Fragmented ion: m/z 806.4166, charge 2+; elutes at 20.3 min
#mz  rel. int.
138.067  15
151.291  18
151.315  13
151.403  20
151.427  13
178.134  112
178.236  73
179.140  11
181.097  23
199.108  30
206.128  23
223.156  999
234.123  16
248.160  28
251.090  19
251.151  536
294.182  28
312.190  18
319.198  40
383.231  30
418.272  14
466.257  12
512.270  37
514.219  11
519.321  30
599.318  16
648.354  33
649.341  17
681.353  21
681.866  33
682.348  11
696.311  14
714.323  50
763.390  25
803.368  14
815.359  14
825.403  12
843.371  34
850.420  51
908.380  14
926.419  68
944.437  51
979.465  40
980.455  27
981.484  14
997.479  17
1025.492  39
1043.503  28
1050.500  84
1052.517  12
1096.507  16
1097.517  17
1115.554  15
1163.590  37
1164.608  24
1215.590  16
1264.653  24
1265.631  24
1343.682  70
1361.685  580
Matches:
* HIPTIAESDETVATK | 0.99
Modifications: none
Chemical formula: C69H114N18O26
Monoisotopic mass: 1610.8152 Da
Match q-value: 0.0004
Source protein: Uncharacterized protein (I4F81_007602, A0ACC3C4H2)
Protein positions: 216-230
Order not fixed by the main ion series: H1-I2, T14-K15
Matched peaks:
int. PT-H2O: 181.097
int. PT: 199.108
a2+: 223.156
y2+: 248.160
b2+: 251.151
y3+: 319.198
int. PTIA: 383.231
y4+: 418.272
y5+: 519.321
y6+: 648.354
y13++: 681.353
y7+: 763.390
y8+: 850.420
y9+: 979.465
y10+: 1050.500
y11+: 1163.590
y12+: 1264.653
y13-H2O+: 1343.682
y13+: 1361.685

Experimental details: Material from Pyropia haitanensis was analysed. Experimental condition: material: thalli; treatment: desiccation to 5% relative water content. Digestion of the proteins employed trypsin. Spectra were recorded on Orbitrap Fusion Lumos using HCD fragmentation.